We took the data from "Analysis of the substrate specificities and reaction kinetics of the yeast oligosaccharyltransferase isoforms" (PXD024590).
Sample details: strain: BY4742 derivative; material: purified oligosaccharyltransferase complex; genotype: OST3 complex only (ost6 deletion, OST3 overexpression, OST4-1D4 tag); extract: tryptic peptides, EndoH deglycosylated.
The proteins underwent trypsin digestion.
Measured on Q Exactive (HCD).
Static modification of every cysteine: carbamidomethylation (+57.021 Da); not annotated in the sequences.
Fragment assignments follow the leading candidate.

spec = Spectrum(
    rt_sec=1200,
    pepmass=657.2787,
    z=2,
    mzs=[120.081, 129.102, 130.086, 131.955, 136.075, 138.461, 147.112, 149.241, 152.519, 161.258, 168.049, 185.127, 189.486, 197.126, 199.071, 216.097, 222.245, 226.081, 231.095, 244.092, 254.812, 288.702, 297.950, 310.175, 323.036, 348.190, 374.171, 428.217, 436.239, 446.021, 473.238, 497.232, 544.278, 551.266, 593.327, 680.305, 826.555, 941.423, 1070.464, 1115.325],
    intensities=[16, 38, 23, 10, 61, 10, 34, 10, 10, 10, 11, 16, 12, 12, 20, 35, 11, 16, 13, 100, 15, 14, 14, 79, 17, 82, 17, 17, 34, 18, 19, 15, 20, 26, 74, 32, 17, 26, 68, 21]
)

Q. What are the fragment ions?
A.
120.081: imm(F)
129.102: y1-18
130.086: y1-17
147.112: y1
216.097: a2
226.081: b2-18
244.092: b2
436.239: y4
551.266: y5
680.305: y6
941.423: y8
1070.464: y9

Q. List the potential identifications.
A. NEENFEDTSTK
Estimated confidence: confident